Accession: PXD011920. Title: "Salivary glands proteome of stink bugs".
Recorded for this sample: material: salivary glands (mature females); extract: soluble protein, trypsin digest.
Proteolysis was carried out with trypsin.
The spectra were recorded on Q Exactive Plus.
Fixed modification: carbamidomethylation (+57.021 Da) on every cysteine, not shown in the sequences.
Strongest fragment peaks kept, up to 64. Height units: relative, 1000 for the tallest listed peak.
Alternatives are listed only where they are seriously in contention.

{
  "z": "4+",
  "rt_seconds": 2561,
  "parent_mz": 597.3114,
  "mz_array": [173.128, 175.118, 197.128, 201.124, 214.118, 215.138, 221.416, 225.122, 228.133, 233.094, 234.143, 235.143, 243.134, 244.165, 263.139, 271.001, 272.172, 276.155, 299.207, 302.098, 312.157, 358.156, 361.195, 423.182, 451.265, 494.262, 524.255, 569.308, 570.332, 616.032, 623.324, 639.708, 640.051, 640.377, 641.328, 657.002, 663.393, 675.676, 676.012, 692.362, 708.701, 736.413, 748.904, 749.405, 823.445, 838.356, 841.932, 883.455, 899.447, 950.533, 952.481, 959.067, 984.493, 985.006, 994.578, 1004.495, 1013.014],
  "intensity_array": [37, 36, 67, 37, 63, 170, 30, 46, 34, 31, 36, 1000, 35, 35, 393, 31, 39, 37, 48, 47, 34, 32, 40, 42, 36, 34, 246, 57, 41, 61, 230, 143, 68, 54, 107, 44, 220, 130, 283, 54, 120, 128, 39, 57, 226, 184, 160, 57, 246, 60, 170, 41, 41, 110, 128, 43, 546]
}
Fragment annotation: 276.155 = y2, 494.262 = y4, 641.328 = y5, 883.455 = y7, 692.362 = y11^2, 748.904 = y12^2, 841.932 = y14^2, 899.447 = y15^2, 984.493 = y17^2, 1013.014 = y18^2, 675.676 = y18^3, 708.701 = y19^3, 263.139 = b2, 623.324 = y5-H2O, 1004.495 = y18-NH3^2, 235.143 = a2, 214.118 = internal VGG, 215.138 = internal EI-CO, 225.122 = internal EI-H2O, 228.133 = internal GGL, 243.134 = internal EI, 302.098 = internal DGE, 676.012 = y18^3 13C, 749.405 = y12^2 13C
Shortlist:
- VYVGGLDGEIKKEDLEFAFEK: 0.99
Modifications: none
Elemental formula: C110H168N24O35
Mass error: +2.6 ppm
Intensity explained: 61%
Backbone bonds with an ion: 11 of 20
Measured neutral mass: 2385.216 Da